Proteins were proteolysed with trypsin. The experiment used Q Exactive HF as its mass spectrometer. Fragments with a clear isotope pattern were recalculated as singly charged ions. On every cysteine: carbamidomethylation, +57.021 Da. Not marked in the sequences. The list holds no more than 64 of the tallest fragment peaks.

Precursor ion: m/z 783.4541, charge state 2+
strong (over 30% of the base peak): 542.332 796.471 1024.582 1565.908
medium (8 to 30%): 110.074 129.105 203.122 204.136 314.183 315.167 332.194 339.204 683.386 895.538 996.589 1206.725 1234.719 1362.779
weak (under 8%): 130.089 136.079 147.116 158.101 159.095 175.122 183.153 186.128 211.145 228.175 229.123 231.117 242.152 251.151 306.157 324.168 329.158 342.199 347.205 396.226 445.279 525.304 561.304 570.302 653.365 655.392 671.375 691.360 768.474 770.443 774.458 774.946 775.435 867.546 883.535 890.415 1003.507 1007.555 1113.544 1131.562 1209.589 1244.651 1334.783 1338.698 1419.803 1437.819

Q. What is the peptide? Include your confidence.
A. RGDVAALIVEPIQGK
Posterior probability: 99%

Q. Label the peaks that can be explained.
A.
1565.908  p
1024.582  b10
542.332  y5
796.471  b8
895.538  b9
1206.725  a12
1234.719  b12
332.194  y3
315.167  y3-17
204.136  y2
996.589  a10
1362.779  b13
683.386  b7
314.183  y3-18
339.204  internal PIQ
329.158  b3
1334.783  y13-18
653.365  y6-18
774.946  p-17(2+)
867.546  a9
570.302  b6
211.145  internal PI
770.443  y7
768.474  a8
671.375  y6
1007.555  b10-17
525.304  y5-17
342.199  b7(2+)
1419.803  b14
883.535  y8
655.392  a7
445.279  y4
774.458  p-18(2+)
396.226  internal PIQG
242.152  internal IQ

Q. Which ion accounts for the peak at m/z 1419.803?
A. The signal at m/z 1419.803 corresponds to b14, namely the first 14 residues (RGDVAALIVEPIQG), charge 1+.

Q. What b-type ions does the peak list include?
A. b3, b6, b7, b8, b9, b10, b12, b13 and b14.